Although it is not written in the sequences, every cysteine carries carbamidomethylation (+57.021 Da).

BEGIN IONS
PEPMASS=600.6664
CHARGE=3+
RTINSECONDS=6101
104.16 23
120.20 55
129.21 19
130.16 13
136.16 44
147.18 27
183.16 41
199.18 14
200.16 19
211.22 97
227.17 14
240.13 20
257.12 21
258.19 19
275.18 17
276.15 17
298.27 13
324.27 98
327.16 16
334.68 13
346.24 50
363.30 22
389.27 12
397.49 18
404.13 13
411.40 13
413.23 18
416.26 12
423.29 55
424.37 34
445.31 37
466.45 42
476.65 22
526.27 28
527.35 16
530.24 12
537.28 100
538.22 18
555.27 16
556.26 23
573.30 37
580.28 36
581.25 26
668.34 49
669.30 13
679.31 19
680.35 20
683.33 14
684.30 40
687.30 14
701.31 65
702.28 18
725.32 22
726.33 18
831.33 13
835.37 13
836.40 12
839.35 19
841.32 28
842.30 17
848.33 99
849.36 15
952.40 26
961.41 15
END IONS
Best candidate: [+26.0157]-IAIVNMGNLFQQVAQK (0.85) / none of these (0.15)
Precursor error: +0.6 ppm
Explained intensity: 61%
Bond coverage: 14 of 15
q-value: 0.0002
Order not shown by the fragments: I1-A2
Interpreted peaks:
537.28 → b5
848.33 → y7
324.27 → b3
211.22 → b2
701.31 → y6
423.29 → b4
120.20 → imm F
346.24 → y3
668.34 → b6
183.16 → a2
445.31 → y4
573.30 → y5
147.18 → y1
952.40 → b9
104.16 → imm M
556.26 → y5-NH3
725.32 → b7
476.65 → b9++
257.12 → y2-H2O
839.35 → b8
702.28 → y6 isotope
275.18 → y2
555.27 → y5-H2O
961.41 → y8
849.36 → y7 isotope
683.33 → y6-H2O
669.30 → b6 isotope
831.33 → y15++ or y7-NH3
411.40 → b8-H2O++

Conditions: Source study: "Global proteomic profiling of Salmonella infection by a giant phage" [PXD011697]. Taxon: Salmonella phage SPN3US. Sample conditions: material: cells; medium: M9CA medium with glucose. Cleaved with trypsin. MS used: Orbitrap Fusion Lumos. Fragment m/z values are accurate only to about 0.5.